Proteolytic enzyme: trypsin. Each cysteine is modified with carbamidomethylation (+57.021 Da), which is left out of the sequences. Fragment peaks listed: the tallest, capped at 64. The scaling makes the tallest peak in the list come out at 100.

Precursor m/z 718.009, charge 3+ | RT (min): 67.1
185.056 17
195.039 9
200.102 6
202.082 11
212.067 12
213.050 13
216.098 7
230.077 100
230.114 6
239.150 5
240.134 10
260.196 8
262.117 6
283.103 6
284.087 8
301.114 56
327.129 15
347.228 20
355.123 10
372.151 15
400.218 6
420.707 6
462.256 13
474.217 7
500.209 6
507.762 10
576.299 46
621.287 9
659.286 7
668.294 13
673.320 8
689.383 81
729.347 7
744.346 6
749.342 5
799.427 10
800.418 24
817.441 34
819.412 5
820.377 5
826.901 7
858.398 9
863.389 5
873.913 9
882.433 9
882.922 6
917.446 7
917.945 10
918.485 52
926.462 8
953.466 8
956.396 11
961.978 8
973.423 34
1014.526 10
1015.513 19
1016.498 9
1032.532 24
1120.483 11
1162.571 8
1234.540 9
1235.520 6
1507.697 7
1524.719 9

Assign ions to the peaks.
260.196 → y2
347.228 → y3
462.256 → y4
576.299 → y5
689.383 → y6
817.441 → y7
918.485 → y8
1032.532 → y9
1524.719 → y13
926.462 → y16(2+)
961.978 → y17(2+)
230.077 → b2
301.114 → b3
372.151 → b4
500.209 → b5
729.347 → b7
858.398 → b8
973.423 → b9
1120.483 → b10
1234.540 → b11
668.294 → b12(2+)
799.427 → y7-H2O
800.418 → y7-NH3
400.218 → y7-H2O(2+)
1014.526 → y9-H2O
1015.513 → y9-NH3
507.762 → y9-H2O(2+)
1162.571 → y10-NH3
1507.697 → y13-NH3
882.433 → y15-NH3(2+)
917.446 → y16-H2O(2+)
917.945 → y16-NH3(2+)
953.466 → y17-NH3(2+)
212.067 → b2-H2O
213.050 → b2-NH3
283.103 → b3-H2O
284.087 → b3-NH3
355.123 → b4-NH3
956.396 → b9-NH3
659.286 → b12-H2O(2+)
202.082 → a2
200.102 → int(AQ)
216.098 → int(NT)
230.114 → int(TQ)
262.117 → int(FN)
474.217 → int(KTED)

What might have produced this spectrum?
DNAAQKTEDFNTQLNDSLK [0.99]

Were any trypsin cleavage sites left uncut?
The count is 1, after K6.

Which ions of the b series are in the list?
b2, b3, b4, b5, b7, b8, b9, b10, b11 and b12.

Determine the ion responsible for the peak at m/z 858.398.
m/z 858.398 is labelled b8, which refers to the first 8 residues (DNAAQKTE), charge 1+.

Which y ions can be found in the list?
y2, y3, y4, y5, y6, y7, y8, y9, y13, y16 and y17.